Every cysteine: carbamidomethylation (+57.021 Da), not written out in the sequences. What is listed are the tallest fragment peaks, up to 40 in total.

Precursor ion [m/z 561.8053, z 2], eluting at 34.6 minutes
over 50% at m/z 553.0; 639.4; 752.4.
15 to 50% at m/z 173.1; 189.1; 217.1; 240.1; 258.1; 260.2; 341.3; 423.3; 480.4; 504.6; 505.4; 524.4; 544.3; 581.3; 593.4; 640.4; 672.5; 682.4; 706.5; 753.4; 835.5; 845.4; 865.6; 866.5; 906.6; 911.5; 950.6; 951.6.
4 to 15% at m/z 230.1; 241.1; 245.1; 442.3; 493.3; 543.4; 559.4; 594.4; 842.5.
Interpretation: ATDEIIGYLK, probability 0.99
Formula: C51H83N11O17
Theoretical neutral mass: 1121.5968 Da
Mass error: -0.7 ppm
Residues the ladder does not order: A1-T2, Y8-K10
Identified fragments: 173.1 b2; 260.2 y2 or a3; 423.3 y3; 480.4 y4; 553.0 parent-H2O++; 593.4 y5; 594.4 y5 isotope; 682.4 b7-H2O; 706.5 y6; 835.5 y7; 845.4 b8-H2O; 950.6 y8; 951.6 y8 isotope

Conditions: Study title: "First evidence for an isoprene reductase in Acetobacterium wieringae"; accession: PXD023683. Recorded for this sample: organism: enrichment culture (Acetobacterium wieringae and Comamonas sp.); material: cells; medium: H2/bicarbonate minimal medium; treatment: isoprene; time: 10 days. The peptides come from proteins digested with trypsin. The spectra come from Orbitrap Fusion Lumos, and fragmentation was by HCD. Expect fragment mass errors of up to 0.5 m/z.